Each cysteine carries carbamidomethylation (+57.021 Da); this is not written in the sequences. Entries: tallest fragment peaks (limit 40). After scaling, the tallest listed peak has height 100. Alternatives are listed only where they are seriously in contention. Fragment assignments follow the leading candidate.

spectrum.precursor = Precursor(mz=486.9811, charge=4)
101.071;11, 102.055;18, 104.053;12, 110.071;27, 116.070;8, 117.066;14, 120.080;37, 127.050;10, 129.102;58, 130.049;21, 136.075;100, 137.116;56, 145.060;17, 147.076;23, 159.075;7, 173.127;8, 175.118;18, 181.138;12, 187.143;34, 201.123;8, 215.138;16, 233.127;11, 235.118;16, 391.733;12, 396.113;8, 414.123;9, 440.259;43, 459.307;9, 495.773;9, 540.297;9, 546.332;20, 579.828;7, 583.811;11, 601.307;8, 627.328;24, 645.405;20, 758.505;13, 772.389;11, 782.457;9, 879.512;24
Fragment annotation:
175.118 y(1) +R
459.307 y(4) +GVK
546.332 y(5) +S
645.405 y(6) +V
782.457 y(7) +H
391.733 y(7)++
879.512 y(8) +P
440.259 y(8)++
540.297 y(10)++ +AE
583.811 y(11)++ +S
627.328 y(12)++ +S
145.060 b(2) +GS
495.773 y(9)-H2O++
127.050 b(2)-H2O
414.123 b(5)-H2O
117.066 a(2)
159.075 int. SA
235.118 int. PH
102.055 immonium E
110.071 immonium H
136.075 immonium Y
Sequence: GSGDDPYSSAEPHVSGVKR
Match confidence: secure
Competing matches: n/a
Mods: none
Chemical formula: C81H125N25O31
Calculated monoisotopic mass: 1943.8973 Da
Precursor mass error: -1.0 ppm
Cleavages seen: 10 of 18
Protein match: Transcription intermediary factor 1-beta (TRIM28, Q13263)
Organism: Homo sapiens
Observed mass: 1943.895 Da
Residues the ladder does not order: G1-S2, G3-Y7, A10-E11, G16-K18

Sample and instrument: The material is from Homo sapiens. Recorded for this sample: material: cell lysate; method: SILAC, Q Exactive; silac pair: MCF-10A vs MCF-7. Fragmentation type: HCD.